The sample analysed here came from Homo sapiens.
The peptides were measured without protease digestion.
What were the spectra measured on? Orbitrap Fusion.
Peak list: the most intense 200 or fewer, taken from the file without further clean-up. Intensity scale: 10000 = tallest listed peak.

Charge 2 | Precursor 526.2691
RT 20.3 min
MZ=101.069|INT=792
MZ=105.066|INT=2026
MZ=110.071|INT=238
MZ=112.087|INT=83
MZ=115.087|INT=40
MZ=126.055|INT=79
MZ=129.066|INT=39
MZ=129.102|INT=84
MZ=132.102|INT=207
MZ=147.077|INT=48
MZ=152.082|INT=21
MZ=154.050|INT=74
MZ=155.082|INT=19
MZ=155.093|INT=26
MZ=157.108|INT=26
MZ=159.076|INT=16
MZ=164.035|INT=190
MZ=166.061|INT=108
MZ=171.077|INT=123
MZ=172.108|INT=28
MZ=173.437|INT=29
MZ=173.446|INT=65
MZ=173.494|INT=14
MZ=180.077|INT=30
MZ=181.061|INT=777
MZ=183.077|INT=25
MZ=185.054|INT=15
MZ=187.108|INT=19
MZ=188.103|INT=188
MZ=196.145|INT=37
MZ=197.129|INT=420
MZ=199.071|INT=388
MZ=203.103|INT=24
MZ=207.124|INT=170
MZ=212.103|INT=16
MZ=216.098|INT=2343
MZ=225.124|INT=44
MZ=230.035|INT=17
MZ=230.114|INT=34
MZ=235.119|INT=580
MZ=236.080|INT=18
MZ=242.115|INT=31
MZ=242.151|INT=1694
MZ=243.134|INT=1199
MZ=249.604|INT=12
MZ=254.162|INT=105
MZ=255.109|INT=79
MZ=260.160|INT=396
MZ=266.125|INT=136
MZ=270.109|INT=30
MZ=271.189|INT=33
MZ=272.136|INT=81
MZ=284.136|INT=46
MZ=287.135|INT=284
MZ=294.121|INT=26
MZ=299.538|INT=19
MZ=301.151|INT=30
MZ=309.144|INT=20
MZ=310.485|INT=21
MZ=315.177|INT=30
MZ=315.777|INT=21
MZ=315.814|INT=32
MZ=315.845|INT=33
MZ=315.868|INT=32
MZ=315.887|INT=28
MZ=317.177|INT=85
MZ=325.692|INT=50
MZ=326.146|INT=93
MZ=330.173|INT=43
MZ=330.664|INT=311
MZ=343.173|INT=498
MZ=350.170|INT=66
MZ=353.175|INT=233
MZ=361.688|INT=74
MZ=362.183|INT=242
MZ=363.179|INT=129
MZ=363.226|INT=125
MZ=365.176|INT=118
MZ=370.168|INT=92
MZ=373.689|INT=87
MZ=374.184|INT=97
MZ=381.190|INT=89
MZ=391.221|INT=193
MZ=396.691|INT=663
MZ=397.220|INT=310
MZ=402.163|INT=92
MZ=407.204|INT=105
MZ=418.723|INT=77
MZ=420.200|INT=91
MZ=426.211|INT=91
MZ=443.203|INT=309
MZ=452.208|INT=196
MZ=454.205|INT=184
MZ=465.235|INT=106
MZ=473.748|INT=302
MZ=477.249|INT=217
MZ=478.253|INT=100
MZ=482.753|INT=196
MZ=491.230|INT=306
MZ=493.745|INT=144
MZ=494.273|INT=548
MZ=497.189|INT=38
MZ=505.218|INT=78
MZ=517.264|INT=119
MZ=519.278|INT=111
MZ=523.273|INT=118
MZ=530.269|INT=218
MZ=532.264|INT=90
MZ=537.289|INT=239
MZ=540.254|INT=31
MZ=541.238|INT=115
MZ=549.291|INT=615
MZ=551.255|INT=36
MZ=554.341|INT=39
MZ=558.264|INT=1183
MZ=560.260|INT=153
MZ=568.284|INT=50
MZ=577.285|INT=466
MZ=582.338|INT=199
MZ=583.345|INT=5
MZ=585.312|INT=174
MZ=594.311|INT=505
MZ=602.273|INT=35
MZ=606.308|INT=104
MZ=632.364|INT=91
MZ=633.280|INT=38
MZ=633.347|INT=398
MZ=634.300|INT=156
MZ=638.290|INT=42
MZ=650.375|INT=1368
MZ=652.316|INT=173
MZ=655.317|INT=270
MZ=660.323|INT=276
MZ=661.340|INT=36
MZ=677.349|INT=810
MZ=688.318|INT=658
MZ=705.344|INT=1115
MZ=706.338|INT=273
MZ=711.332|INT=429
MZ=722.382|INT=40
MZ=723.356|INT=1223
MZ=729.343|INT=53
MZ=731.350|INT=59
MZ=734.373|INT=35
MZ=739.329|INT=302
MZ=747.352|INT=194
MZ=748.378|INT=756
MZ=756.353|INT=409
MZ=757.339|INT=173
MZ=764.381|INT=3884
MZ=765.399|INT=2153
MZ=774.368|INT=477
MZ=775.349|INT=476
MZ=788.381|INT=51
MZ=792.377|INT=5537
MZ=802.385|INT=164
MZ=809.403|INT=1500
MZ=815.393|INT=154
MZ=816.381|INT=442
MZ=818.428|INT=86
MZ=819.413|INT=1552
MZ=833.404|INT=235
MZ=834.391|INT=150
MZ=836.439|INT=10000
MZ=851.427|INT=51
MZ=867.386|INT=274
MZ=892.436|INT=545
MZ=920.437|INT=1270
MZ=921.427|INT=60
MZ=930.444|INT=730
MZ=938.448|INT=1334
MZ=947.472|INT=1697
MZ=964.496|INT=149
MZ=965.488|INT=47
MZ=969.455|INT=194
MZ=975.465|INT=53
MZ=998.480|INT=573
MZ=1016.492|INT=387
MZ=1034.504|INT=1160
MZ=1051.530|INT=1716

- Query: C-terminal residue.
  L/I, leucine or isoleucine.

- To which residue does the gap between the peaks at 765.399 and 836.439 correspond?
  Between the peaks lies a gap of 71.040, matching alanine (A), for which the residue mass is 71.037.

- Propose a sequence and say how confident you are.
  SQADRPHQL
Assignment confidence: high

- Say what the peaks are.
  y(7): 836.439
b(7): 792.377
a(7): 764.381
b(2): 216.098
y(6): 765.399
precursor: 1051.530
y(8)-NH3: 947.472
y(2)-H2O: 242.151
y(7)-NH3: 819.413
y(5): 650.375
b(8): 920.437
y(2)-NH3: 243.134
b(5): 558.264
y(6)-NH3: 748.378
b(7)²⁺: 396.691
PH internal: 235.119
y(4): 494.273
a(8): 892.436
ADR internal: 343.173
b(7)-H2O: 774.368
b(7)-NH3: 775.349
y(5)-NH3: 633.347
y(2): 260.160
b(2)-NH3: 199.071
y(3): 397.220
y(8)-H2O²⁺: 473.748
b(3): 287.135
b(6): 655.317
H immonium: 110.071
a(5): 530.269
y(4)-NH3: 477.249
y(1): 132.102
b(8)-NH3²⁺: 452.208
y(8)²⁺: 482.753
RPH internal: 391.221
a(2): 188.103
PH-CO internal: 207.124
y(8): 964.496
HQ internal: 266.125
PHQ internal: 363.179
precursor-H2O²⁺: 517.264
b(5)-NH3: 541.238
RPHQ internal: 519.278
RP internal: 254.162
y(4)-NH3+i: 478.253
b(4): 402.163
y(7)-H2O: 818.428
y(5)-NH3²⁺: 317.177
R-NH3 immonium: 112.087
DR internal: 272.136
y(7)²⁺: 418.723
y(5)²⁺: 325.692
b(6)-NH3: 638.290
b(5)-H2O: 540.254
b(3)-NH3: 270.109

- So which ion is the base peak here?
  At m/z 836.439: y(7), corresponding to the last 7 residues (ADRPHQL), charge 1+.

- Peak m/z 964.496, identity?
  The ion y(8) gives the peak at m/z 964.496; it corresponds to the last 8 residues (QADRPHQL), charge 1+.

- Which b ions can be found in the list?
  b2, b3, b4, b5, b6, b7 and b8.

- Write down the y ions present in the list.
  y1, y2, y3, y4, y5, y6, y7 and y8.